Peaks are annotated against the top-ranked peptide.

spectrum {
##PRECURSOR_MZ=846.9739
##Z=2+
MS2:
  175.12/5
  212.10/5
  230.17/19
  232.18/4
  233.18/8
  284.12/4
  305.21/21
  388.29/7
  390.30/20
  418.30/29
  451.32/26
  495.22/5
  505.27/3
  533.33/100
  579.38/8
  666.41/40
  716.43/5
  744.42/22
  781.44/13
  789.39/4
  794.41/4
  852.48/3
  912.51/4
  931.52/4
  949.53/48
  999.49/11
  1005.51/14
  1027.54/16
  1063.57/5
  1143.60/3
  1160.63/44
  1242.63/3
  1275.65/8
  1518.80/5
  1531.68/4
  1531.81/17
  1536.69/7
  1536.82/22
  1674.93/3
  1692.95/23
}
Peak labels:
* 451.32 = y1 +K[TMTpro]
* 579.38 = y2 +Q
* 666.41 = y3 +S
* 781.44 = y4 +D
* 852.48 = y5 +A
* 949.53 = y6 +P
* 1063.57 = y7 +N
* 1160.63 = y8 +P
* 1275.65 = y9 +D
* 418.30 = b1 +[TMTpro]-I
* 533.33 = b2 +D
* 744.42 = b4 +PN
* 912.51 = b6 +PA
* 1027.54 = b7 +D
* 1242.63 = b9 +SQ
* 931.52 = y6-H2O
* 1143.60 = y8-NH3
* 390.30 = a1
* 716.43 = a4
* 1692.95 = precursor
* 212.10 = internal-PN
* 284.12 = internal-PAD
* 495.22 = internal-PNPAD
* 305.21 = intact tag
Peptide candidates:
1. [TMTpro]-IDPNPADSQK[TMTpro] - 99%
Mods: a TMTpro tag on the N-terminus and a TMTpro tag on K10
Elemental formula: C61[13C]14H123N15[15N]4O24
Theoretical neutral mass: 1691.9339 Da
Precursor mass error: -0.4 ppm
Matched intensity: 77%
Organism: Homo sapiens
Precursor neutral mass: 1691.933 Da
Order not fixed by the main ion series: none

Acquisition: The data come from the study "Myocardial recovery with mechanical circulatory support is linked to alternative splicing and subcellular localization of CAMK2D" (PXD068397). Derived from Homo sapiens. The peptides come from proteins digested with trypsin. Data acquired on Q Exactive HF-X. Fragment m/z values are singly charged equivalents where a charge could be assigned, and as recorded otherwise.